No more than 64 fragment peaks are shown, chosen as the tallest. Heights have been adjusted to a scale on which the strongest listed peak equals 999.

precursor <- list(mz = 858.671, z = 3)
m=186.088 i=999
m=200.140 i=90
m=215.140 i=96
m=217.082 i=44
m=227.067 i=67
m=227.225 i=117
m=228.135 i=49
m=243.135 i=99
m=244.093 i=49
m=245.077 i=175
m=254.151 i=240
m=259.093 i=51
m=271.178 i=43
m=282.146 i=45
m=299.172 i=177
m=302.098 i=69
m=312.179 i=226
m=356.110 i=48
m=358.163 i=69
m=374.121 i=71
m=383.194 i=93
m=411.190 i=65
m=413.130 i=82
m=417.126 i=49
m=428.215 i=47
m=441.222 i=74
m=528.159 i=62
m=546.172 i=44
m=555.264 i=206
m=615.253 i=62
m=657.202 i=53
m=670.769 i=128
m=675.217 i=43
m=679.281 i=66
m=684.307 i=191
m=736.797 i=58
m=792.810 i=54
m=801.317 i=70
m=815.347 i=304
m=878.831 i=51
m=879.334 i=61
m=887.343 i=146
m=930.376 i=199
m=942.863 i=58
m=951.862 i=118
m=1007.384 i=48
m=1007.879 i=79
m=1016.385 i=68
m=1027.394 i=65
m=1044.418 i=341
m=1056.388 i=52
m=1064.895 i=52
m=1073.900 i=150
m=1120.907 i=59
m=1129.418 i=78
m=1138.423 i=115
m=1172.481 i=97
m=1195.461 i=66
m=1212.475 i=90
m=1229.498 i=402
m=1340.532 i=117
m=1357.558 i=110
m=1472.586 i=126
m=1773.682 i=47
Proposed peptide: ANLEDEEGDEDQGQNDMENEHR, almost certain
Modifications: none
Molecular formula: C98H148N32O48S
Theoretical neutral mass: 2572.9844 Da
Bond coverage: 17 of 21
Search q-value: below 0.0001
Measured neutral mass: 2572.991 Da
Residues whose order the peaks leave open: A1-N2, G8-E10, H21-R22
Explained peaks:
312.179: y2
441.222: y3
555.264: y4
684.307: y5
815.347: y6
930.376: y7
1044.418: y8
1172.481: y9
1229.498: y10
615.253: y10²⁺
1357.558: y11
679.281: y11²⁺
1472.586: y12
736.797: y12²⁺
1773.682: y15
887.343: y15²⁺
951.862: y16²⁺
1016.385: y17²⁺
1073.900: y18²⁺
1138.423: y19²⁺
186.088: b2
299.172: b3
428.215: b4
1027.394: y8-NH3
1212.475: y10-NH3
1340.532: y11-NH3
670.769: y11-NH3²⁺
792.810: y13-NH3²⁺
878.831: y15-NH3²⁺
942.863: y16-H2O²⁺
1007.384: y17-H2O²⁺
1007.879: y17-NH3²⁺
1064.895: y18-H2O²⁺
1129.418: y19-H2O²⁺
282.146: b3-NH3
411.190: b4-NH3
271.178: a3
200.140: internal-NL-CO
215.140: internal-LE-CO
217.082: internal-ED-CO
227.067: internal-ED-H2O
228.135: internal-NL
243.135: internal-LE
244.093: internal-DQ
245.077: internal-ED
259.093: internal-EE
302.098: internal-EGD
356.110: internal-EDE-H2O
358.163: internal-LED
374.121: internal-EDE
417.126: internal-GDED
879.334: y15-NH3²⁺ iso1

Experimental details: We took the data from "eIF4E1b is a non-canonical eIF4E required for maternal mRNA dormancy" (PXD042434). Species: Danio rerio. The sample was digested using trypsin. Precursors were fragmented using HCD.